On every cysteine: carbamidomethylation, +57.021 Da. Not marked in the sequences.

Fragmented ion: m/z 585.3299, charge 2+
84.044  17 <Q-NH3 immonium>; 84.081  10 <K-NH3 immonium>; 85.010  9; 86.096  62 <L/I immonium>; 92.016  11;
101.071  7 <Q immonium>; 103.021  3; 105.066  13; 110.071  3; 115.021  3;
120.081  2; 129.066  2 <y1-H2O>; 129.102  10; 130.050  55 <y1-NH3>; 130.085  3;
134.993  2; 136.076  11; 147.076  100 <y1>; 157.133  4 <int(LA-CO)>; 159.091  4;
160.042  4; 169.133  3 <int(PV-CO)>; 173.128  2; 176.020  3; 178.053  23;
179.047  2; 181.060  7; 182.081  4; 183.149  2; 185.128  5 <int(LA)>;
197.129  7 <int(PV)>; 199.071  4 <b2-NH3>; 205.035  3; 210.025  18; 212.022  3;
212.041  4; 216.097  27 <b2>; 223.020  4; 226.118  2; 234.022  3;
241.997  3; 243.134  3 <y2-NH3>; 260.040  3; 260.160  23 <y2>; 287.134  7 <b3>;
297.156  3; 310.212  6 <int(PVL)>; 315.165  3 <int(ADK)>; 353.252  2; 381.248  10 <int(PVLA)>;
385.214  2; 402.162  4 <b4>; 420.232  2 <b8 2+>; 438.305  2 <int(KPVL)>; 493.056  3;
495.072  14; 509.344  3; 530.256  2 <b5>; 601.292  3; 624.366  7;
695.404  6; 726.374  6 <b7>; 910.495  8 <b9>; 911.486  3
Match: SQADKPVLAIQ
Confidence: very strong, 99%
Lower-ranked matches: none
Modifications: none; Formula: C51H88N14O17; Calculated mass: 1168.6452 Da; Error: +0.1 ppm; Bond coverage: 8 of 10; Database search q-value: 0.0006; From protein: Y-box-binding protein 2 (Ybx2, Q9Z2C8); Protein positions: 85-95; Organism: Mus musculus; Peptide ends: one end was not made by the enzyme

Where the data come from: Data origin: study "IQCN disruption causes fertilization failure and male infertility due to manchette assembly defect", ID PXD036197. The sample originates from Mus musculus. Sample details: strain: C57BL/6J; material: testis; time: 8 weeks of age; extract: calmodulin immunoprecipitation eluate. The protease here was trypsin. Instrument used: Q Exactive HF. These are deconvoluted peaks, so an ion of higher charge, the precursor included, can appear at its 1+ m/z.